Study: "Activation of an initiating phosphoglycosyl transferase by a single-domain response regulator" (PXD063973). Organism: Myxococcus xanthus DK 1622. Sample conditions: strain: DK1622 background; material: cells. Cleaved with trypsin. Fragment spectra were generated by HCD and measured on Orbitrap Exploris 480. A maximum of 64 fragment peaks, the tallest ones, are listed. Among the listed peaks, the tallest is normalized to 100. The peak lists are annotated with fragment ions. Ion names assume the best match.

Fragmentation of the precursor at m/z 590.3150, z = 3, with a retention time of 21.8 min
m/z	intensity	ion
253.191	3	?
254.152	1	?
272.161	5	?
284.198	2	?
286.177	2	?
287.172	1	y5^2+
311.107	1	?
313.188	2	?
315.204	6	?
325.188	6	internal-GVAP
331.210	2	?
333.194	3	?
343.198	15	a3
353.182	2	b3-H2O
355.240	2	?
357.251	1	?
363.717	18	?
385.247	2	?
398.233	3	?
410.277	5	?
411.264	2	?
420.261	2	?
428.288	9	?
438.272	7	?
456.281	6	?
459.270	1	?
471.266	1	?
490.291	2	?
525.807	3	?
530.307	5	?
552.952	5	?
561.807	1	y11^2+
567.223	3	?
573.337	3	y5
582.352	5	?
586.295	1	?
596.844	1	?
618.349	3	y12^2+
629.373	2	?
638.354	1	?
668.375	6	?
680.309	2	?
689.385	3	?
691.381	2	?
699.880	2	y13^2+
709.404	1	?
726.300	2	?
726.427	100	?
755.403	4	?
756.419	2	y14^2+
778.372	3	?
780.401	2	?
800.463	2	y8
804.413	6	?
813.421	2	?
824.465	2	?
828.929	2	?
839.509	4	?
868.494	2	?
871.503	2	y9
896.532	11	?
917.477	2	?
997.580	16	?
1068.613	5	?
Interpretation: EQLYLNHAGVAPTSLR [probable]
Mods: none | Chemical formula: C78H125N23O24 | Bond coverage: 7 of 15 | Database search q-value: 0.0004 | Organism: Myxococcus xanthus | Precursor neutral mass: 1767.923 Da | Order not shown by the fragments: E1-Q2, N6-H7, G9-A11, P12-R16
Likely interfering peptide: YM(ox)QQLSSLDAETLQK, 3+, precursor 590.96. Ions: b2 311.107, b4 567.223, b5 680.309, y6 689.385, y7 804.413